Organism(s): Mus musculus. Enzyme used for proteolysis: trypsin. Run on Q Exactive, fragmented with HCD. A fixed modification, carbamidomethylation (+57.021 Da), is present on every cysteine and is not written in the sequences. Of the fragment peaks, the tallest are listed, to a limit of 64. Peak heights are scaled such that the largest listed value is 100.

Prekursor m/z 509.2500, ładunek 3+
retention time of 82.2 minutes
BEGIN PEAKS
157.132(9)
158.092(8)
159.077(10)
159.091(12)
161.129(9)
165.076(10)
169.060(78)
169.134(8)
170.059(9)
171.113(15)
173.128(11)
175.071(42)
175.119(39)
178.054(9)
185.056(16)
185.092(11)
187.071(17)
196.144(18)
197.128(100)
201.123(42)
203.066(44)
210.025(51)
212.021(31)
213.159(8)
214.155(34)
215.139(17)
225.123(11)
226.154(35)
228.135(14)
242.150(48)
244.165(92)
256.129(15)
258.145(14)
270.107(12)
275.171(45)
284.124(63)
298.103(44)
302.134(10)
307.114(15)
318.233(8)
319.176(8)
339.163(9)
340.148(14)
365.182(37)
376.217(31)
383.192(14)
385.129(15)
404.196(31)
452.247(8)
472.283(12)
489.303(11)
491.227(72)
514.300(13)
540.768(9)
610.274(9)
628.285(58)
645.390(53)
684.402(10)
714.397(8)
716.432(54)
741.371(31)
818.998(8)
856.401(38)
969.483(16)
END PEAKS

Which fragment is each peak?
a2: 159.077
b2-H2O: 169.060
b2: 187.071
y2-H2O: 226.154
y2: 244.165
b3-H2O: 298.103
int HSC: 385.129
y3: 404.196
y4: 491.227
y5-H2O: 610.274
y5: 628.285
y6: 741.371
y7: 856.401
y8: 969.483

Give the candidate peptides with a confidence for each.
EGEIQLDLHSCPK, 0.99

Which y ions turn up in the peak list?
y2, y3, y4, y5, y6, y7 and y8.

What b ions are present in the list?
b2.

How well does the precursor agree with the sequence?
From the calculated m/z, 509.2487, an error of +2.6 ppm follows.